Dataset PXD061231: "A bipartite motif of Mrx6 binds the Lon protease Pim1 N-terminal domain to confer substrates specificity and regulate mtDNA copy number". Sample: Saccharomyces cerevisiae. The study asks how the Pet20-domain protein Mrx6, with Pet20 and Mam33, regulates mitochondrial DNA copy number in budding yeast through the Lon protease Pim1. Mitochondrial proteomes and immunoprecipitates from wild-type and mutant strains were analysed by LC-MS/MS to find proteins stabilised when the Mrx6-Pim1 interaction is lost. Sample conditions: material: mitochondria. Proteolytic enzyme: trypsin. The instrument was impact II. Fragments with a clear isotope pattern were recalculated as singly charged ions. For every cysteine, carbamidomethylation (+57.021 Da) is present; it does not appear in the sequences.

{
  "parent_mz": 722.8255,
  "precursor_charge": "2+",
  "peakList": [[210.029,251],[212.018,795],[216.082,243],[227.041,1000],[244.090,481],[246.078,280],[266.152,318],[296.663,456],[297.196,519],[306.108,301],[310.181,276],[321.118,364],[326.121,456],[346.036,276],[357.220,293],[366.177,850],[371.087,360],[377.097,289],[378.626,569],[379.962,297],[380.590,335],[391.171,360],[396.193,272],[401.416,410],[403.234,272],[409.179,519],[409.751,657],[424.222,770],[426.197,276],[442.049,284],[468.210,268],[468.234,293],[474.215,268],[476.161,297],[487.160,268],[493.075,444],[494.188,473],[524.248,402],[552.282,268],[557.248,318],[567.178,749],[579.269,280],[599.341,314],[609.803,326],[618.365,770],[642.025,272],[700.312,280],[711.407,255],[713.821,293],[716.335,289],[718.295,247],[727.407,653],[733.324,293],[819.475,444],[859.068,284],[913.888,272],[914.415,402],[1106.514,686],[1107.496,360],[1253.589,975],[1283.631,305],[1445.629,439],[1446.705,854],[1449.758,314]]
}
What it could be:
1) CM(ox)CVVNLQNYK (prob. 0.90)
Error: +3.9 ppm
Matched intensity: 9%
Bond coverage: 4 of 10
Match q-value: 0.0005
From protein: Large ribosomal subunit protein mL67 (MHR1, Q06630)
Protein positions: 73-83
Residues whose order the peaks leave open: C1-V4, V5-L7, Y10-K11
Identified fragments: 310.181 -> y2, 424.222 -> y3, 552.282 -> y4, 567.178 -> b4, 713.821 -> precursor-H2O^2